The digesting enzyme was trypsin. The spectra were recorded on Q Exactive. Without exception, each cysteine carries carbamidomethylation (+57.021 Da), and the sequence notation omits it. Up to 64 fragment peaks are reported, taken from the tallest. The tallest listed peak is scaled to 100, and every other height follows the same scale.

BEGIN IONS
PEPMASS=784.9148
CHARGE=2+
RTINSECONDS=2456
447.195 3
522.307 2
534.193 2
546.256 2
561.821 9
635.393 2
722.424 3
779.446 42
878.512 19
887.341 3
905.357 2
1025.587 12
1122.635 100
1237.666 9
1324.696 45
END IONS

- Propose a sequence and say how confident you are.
  IMSDPFVGSLTFVR
Conf.: secure, 99%

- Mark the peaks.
  b4+ = 447.195; y4+ = 522.307; y10++ = 561.821; y5+ = 635.393; y6+ = 722.424; y7+ = 779.446; y8+ = 878.512; y9+ = 1025.587; y10+ = 1122.635; y11+ = 1237.666; y12+ = 1324.696

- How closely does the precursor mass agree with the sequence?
  That is an error of +5.2 ppm, since the calculated m/z is 784.9107.

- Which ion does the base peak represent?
  m/z 1122.635, ion y10+, the last 10 residues (PFVGSLTFVR), charge 1+.

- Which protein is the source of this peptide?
  Elongation factor G, chloroplastic (CPEFG, Q9SI75), residues 403 to 416 (shared; other genes: 3).

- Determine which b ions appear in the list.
  b4.